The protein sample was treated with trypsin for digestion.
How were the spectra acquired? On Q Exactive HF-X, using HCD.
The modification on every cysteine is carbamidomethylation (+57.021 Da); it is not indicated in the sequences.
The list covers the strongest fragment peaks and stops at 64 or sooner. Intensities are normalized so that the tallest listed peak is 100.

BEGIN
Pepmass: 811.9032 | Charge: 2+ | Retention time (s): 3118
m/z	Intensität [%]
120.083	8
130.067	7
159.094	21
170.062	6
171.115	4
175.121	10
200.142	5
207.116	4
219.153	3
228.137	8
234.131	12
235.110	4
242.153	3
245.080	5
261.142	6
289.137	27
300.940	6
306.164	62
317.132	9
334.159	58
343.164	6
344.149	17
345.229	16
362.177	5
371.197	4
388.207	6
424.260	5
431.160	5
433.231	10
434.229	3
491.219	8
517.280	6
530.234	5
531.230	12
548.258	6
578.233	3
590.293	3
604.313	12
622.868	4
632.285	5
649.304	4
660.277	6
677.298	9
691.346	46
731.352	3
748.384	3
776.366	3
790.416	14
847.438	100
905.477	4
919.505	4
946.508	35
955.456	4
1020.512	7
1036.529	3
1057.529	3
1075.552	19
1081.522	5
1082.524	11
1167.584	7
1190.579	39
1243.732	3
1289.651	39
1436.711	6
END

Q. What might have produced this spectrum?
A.
1. WFVDEVGVSSGDAVR, probability 99%

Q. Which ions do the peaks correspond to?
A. 120.08 [immonium F] | 159.09 [immonium W] | 171.12 [int. AV] | 175.12 [y1] | 245.08 [int. DE] | 306.16 [a2] | 334.16 [b2] | 343.16 [int. GDAV] | 344.15 [int. VDE] | 345.23 [y3] | 362.18 [int. FVD] | 433.23 [b3] | 491.22 [int. FVDE] | 517.28 [y5] | 548.26 [b4] | 604.31 [y6] | 649.30 [a5] | 677.30 [b5] | 691.35 [y7] | 776.37 [b6] | 790.42 [y8] | 847.44 [y9] | 946.51 [y10] | 1075.55 [y11] | 1190.58 [y12] | 1289.65 [y13] | 1436.71 [y14]

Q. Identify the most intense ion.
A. The signal at m/z 847.438 corresponds to y9, namely the last 9 residues (GVSSGDAVR), charge 1+.

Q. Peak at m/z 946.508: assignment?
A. What appears at m/z 946.508 is y10, namely the last 10 residues (VGVSSGDAVR), charge 1+.

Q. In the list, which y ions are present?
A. y1, y3, y5, y6, y7, y8, y9, y10, y11, y12, y13 and y14.

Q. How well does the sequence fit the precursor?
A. Compared with the calculated m/z (811.8941), the error amounts to +11.2 ppm.